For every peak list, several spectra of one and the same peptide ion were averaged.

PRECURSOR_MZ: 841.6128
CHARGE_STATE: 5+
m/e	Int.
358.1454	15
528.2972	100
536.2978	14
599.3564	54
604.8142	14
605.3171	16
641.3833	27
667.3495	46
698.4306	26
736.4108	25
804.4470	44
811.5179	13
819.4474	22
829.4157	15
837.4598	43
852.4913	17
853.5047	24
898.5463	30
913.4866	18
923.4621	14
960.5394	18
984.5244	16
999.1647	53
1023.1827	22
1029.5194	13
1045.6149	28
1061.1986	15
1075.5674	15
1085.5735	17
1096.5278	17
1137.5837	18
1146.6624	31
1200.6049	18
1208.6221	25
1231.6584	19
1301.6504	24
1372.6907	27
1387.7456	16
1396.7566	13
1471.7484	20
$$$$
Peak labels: 358.1454 int(PME) | 528.2972 y_4+ | 536.2978 b_4+ | 604.8142 b_10++ | 605.3171 b_5-H2O+ | 641.3833 y_5+ | 736.4108 b_6+ | 804.4470 y_6+ | 819.4474 b_7-H2O+ | 837.4598 b_7+ | 923.4621 y_24+++ | 960.5394 y_8+ | 1023.1827 y_27+++ | 1075.5674 y_9+ | 1137.5837 b_9+ | 1208.6221 b_10+ | 1231.6584 y_11+ | 1387.7456 y_13+
Peptide call: KYMLSLTWNAPMEAFTEKDQ[+0.9840]FFHGVGVDGVYLPFHK 0.70; or KYMLSLTWN[+0.9840]APMEAFTEKDQFFHGVGVDGVYLPFHK 0.20
The doubt is over which residue is modified.
Organism: Escherichia coli

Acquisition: The origin of the sample is Escherichia coli. Fragmentation method: HCD.